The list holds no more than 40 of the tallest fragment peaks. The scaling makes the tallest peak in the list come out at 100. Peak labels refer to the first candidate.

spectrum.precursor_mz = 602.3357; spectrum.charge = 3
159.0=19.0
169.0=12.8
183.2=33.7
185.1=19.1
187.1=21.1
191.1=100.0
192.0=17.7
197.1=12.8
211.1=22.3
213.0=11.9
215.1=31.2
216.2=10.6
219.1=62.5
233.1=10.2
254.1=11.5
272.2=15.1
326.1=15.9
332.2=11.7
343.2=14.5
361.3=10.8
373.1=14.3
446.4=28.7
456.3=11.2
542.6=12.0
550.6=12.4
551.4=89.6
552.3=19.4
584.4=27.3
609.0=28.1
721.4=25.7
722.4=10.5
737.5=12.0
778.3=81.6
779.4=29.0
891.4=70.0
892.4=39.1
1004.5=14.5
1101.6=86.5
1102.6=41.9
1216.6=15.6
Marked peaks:
185.1  y1 +R(+10.01)
343.2  y3 +SA
456.3  y4 +L
584.4  y5 +Q
721.4  y6 +H
361.3  y6++
778.3  y7 +G
891.4  y8 +L
446.4  y8++
1004.5  y9 +I
1101.6  y10 +P
551.4  y10++
1216.6  y11 +D
609.0  y11++
737.5  y14++ +TGV
219.1  b2 +AF
332.2  b3 +L
326.1  y3-NH3
191.1  a2
722.4  y6 isotope
779.4  y7 isotope
892.4  y8 isotope
1102.6  y10 isotope
Best hit: AFLTGVDPILGHQLSAR(+10.01) [firm, 99%]
Modified residues: a heavy SILAC label on R17
Molecular formula: C75[13C]6H131N19[15N]4O23
Monoisotopic mass: 1803.9871 Da
Intensity explained: 75%
Backbone bonds with an ion: 12 of 16
Source protein: Integrator complex subunit 5 (INTS5, Q6P9B9)
Location: 37-53
Neutral mass: 1803.985 Da
Residues the ladder does not order: A1-F2, T4-V6, S15-A16

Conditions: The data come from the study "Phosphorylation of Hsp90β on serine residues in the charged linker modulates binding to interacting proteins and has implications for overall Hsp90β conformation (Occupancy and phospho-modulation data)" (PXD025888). Species of origin: Homo sapiens. The experiment used Orbitrap Fusion as its mass spectrometer. Low-resolution MS/MS; allow 0.5 m/z on fragment masses.